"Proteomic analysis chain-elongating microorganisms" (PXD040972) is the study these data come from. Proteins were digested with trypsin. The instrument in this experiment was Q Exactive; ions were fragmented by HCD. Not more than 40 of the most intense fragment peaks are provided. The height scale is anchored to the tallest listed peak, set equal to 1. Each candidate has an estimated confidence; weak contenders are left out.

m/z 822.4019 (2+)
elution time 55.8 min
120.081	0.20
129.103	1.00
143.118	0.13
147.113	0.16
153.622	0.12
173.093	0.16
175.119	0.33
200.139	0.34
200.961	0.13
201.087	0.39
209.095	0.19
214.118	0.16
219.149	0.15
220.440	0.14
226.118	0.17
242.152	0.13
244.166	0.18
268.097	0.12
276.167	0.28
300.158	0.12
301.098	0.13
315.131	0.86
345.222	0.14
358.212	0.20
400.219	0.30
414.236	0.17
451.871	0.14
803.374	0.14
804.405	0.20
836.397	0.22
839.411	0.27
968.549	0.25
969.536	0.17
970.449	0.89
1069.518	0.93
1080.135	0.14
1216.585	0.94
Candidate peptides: {"AENIFVMNENHAVR": "secure, 99%"}
Mods: none | Formula: C70H110N22O22S | Calculated monoisotopic mass: 1642.7886 Da | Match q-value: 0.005 | Observed mass: 1642.789 Da
Annotated peaks: 120.08 [imm F]; 173.09 [a2]; 175.12 [y1]; 201.09 [b2]; 315.13 [b3]; 345.22 [y3]; 839.41 [y7]; 970.45 [y8]; 1069.52 [y9]; 1216.59 [y10]